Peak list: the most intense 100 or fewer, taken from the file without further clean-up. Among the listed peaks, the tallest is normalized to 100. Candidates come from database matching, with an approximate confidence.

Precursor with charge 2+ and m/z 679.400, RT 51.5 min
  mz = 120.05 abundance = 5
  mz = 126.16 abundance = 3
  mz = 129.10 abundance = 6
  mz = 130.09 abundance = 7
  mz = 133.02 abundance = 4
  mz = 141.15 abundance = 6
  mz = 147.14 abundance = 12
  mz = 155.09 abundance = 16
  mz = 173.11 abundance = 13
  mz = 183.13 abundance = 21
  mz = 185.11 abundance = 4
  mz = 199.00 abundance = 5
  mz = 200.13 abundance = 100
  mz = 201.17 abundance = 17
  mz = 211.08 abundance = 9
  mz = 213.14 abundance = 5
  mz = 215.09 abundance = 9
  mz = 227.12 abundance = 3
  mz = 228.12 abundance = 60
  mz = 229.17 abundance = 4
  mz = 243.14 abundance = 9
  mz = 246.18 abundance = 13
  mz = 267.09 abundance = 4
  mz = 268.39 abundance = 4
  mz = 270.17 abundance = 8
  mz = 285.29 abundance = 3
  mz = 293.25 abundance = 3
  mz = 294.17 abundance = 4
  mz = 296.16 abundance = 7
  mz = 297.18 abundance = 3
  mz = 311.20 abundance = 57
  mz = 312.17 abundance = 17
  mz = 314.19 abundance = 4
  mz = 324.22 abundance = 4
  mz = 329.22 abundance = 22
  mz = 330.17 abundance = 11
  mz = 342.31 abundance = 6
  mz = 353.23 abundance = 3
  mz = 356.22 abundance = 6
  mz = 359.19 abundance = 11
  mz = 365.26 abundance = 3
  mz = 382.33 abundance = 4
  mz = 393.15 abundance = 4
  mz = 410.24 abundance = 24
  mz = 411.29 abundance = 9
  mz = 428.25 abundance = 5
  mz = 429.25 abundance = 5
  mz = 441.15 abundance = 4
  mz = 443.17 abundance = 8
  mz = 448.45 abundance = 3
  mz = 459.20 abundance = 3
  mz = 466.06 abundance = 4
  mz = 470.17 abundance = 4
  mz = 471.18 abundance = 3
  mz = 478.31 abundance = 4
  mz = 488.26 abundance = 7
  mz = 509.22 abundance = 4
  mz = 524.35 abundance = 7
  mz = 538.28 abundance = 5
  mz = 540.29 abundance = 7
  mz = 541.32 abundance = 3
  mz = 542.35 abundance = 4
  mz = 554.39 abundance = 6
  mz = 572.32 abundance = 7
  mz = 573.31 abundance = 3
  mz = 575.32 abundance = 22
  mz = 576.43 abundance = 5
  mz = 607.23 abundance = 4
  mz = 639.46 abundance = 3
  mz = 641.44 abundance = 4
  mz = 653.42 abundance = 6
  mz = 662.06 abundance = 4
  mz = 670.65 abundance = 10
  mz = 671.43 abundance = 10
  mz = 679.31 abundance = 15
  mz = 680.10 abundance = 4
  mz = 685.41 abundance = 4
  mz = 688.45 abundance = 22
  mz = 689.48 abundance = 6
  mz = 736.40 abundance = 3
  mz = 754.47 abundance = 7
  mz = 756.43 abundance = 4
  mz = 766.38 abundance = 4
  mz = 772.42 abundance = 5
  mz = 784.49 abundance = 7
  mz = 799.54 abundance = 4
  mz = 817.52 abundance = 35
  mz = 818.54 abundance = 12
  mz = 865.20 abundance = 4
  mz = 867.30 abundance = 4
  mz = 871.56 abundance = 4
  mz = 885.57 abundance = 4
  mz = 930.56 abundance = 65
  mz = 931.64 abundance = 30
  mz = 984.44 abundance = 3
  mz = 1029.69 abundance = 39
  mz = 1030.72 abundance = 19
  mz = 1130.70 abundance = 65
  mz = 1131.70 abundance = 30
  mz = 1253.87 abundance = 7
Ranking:
* NLTVLELSELVK [almost certain]
Modifications: none
Organism: Ruminiclostridium cellulolyticum
Measured neutral mass: 1356.785 Da
Fragment ions: 147.14 is y1; 246.18 is y2; 359.19 is y3; 488.26 is y4; 575.32 is y5; 688.45 is y6; 817.52 is y7; 930.56 is y8; 1029.69 is y9; 1130.70 is y10; 228.12 is b2; 329.22 is b3; 428.25 is b4; 129.10 is y1-H2O; 130.09 is y1-NH3; 342.31 is y3-NH3; 799.54 is y7-H2O; 211.08 is b2-NH3; 311.20 is b3-H2O; 410.24 is b4-H2O; 524.35 is b5-NH3; 653.42 is b6-NH3; 766.38 is b7-NH3; 200.13 is a2; 670.65 is precursor-H2O++; 576.43 is y5 iso1; 689.48 is y6 iso1; 818.54 is y7 iso1; 931.64 is y8 iso1; 1030.72 is y9 iso1; 1131.70 is y10 iso1

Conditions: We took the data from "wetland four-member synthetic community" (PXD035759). Cell pellets lysed in SDS/DTT buffer at 60 °C, TCA/acetone precipitation, filter-aided sample preparation with Trypsin/LysC digestion; 2D-LC-MS/MS, label-free, on an Orbitrap instrument. Digested with trypsin. Tandem mass spectra were obtained on LTQ Orbitrap Elite by means of HCD fragmentation. Fragment m/z values are accurate only to about 0.5.